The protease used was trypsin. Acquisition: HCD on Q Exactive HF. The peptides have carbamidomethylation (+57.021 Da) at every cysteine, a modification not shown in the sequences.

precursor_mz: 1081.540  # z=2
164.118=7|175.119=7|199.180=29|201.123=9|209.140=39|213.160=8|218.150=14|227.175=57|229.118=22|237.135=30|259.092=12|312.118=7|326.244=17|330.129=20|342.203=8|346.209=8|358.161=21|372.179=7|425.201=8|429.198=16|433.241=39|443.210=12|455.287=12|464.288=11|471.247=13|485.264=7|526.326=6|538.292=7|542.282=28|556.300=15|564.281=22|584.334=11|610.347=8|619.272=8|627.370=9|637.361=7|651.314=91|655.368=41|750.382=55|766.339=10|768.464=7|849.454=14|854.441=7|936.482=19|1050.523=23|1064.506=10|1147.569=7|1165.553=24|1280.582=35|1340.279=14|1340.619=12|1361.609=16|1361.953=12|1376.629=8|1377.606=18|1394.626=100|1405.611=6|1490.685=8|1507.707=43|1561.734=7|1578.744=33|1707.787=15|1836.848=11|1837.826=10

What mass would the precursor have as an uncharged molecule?
The neutral mass is 2161.065 Da, from (m/z − 1.00728) × 2.

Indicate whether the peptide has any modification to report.
No, nothing to report.

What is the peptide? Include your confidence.
LLVEEAINDDNSVVSMSQAK - 0.99

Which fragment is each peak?
y2 +AK (218.150) | y3 +Q (346.209) | y4 +S (433.241) | y5 +M (564.281) | y6 +S (651.314) | y7 +V (750.382) | y8 +V (849.454) | y9 +S (936.482) | y10 +N (1050.523) | y11 +D (1165.553) | y12 +D (1280.582) | y13 +N (1394.626) | y14 +I (1507.707) | y15 +A (1578.744) | y16 +E (1707.787) | b2 +LL (227.175) | b3 +V (326.244) | b4 +E (455.287) | b5 +E (584.334) | b6 +A (655.368) | y2-NH3 (201.123) | y13-NH3 (1377.606) | y14-NH3 (1490.685) | b6-H2O (637.361) | a2 (199.180) | a6 (627.370) | internal-LV (213.160) | internal-VE (229.118) | internal-EE (259.092) | internal-EEA-H2O (312.118) | internal-EEA (330.129) | internal-LVE (342.203) | internal-VEE (358.161) | internal-VEEA (429.198) | internal-LVEE (471.247)